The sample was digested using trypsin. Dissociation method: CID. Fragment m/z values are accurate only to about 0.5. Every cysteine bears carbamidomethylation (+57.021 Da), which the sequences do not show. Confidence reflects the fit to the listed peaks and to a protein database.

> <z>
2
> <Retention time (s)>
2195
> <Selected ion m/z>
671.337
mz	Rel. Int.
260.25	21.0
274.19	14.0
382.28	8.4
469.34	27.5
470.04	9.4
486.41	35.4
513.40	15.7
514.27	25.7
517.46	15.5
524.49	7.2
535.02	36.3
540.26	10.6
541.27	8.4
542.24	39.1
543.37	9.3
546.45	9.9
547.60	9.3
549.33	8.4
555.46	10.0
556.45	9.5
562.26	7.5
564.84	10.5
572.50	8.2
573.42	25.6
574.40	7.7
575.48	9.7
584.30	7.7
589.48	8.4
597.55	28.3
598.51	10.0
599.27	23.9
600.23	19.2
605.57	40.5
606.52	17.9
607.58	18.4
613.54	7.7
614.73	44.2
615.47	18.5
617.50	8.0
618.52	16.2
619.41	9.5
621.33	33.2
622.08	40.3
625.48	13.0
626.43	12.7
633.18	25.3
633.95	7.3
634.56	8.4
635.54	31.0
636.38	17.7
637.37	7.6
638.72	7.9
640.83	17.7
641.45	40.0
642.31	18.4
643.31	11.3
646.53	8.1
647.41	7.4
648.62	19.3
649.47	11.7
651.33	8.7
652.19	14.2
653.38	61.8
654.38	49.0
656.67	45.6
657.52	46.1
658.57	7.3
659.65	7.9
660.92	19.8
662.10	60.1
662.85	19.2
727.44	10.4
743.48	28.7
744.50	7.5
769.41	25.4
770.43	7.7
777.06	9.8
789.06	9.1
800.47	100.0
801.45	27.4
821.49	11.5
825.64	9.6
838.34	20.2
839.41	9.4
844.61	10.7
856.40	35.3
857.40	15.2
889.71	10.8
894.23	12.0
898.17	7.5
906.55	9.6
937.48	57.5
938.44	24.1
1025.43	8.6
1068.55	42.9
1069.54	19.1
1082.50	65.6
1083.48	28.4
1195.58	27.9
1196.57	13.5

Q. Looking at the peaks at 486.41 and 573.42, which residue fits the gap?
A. The difference is 87.01, which corresponds to serine (S), residue mass 87.03.

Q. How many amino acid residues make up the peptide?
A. A total of 12 residues.

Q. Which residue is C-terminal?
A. Lysine (K)

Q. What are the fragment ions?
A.
| m/z | ion |
|---|---|
| 260.25 | y2 |
| 274.19 | b2 |
| 469.34 | y9++ or y4-NH3 |
| 486.41 | y4 |
| 514.27 | a4 |
| 535.02 | y10++ |
| 542.24 | b4 |
| 543.37 | b4 isotope |
| 573.42 | y5 |
| 574.40 | y5 isotope |
| 599.27 | b5 |
| 614.73 | y11++ |
| 662.10 | parent-H2O++ |
| 743.48 | y7 |
| 744.50 | y7 isotope |
| 769.41 | b7 |
| 770.43 | b7 isotope |
| 800.47 | y8 |
| 801.45 | y8 isotope |
| 838.34 | b8-H2O |
| 839.41 | b8-H2O isotope |
| 856.40 | b8 |
| 857.40 | b8 isotope |
| 937.48 | y9 |
| 938.44 | y9 isotope |
| 1068.55 | y10 |
| 1069.54 | y10 isotope |
| 1082.50 | b10 |
| 1083.48 | b10 isotope |
| 1195.58 | b11 |
| 1196.57 | b11 isotope |

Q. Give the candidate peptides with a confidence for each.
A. LCMHGGLSPELK (prob. 0.99)

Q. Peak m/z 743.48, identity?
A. Peak at m/z 743.48, assigned y7: the last 7 residues (GLSPELK), charge 1+.

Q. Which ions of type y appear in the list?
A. y2, y4, y5, y7, y8, y9, y10 and y11.